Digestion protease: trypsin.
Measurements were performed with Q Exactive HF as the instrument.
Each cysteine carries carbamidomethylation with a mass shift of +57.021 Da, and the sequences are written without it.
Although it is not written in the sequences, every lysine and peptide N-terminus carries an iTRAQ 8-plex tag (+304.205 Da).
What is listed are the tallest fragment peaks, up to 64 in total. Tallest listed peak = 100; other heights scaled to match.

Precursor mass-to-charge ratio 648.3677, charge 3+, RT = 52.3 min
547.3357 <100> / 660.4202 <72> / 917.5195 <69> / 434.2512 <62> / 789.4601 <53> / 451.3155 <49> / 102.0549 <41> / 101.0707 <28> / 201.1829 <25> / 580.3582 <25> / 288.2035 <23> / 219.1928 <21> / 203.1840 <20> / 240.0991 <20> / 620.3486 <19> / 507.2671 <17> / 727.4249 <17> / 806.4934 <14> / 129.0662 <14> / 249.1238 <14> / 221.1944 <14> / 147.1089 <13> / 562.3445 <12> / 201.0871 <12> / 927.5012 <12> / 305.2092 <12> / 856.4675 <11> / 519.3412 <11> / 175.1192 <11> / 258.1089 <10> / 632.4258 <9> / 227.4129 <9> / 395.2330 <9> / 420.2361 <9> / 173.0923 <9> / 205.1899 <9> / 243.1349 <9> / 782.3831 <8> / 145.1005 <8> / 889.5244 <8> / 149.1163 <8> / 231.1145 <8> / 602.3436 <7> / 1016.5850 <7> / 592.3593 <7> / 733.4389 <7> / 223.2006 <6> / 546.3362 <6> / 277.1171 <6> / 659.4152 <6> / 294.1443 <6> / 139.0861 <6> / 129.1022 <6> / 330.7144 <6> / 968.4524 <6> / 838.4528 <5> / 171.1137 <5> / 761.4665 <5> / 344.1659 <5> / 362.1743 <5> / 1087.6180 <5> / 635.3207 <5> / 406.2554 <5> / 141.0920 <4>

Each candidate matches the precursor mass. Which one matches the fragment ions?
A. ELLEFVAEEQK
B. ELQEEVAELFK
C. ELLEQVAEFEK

Answer: C

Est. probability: 99%
Identified fragments: 451.32 (y1+ +K), 580.36 (y2+ +E), 727.42 (y3+ +F), 856.47 (y4+ +E), 927.50 (y5+ +A), 434.25 (b1+ +E), 547.34 (b2+ +L), 660.42 (b3+ +L), 789.46 (b4+ +E), 917.52 (b5+ +Q), 1016.59 (b6+ +V), 1087.62 (b7+ +A), 562.34 (y2-H2O+), 838.45 (y4-H2O+), 406.26 (a1+), 519.34 (a2+), 632.43 (a3+), 761.47 (a4+), 889.52 (a5+), 171.11 (int VA), 173.09 (int AE-CO), 201.09 (int AE), 249.12 (int EF-CO), 258.11 (int EQ), 277.12 (int EF), 101.07 (immonium Q), 102.05 (immonium E), 305.21 (tag ion)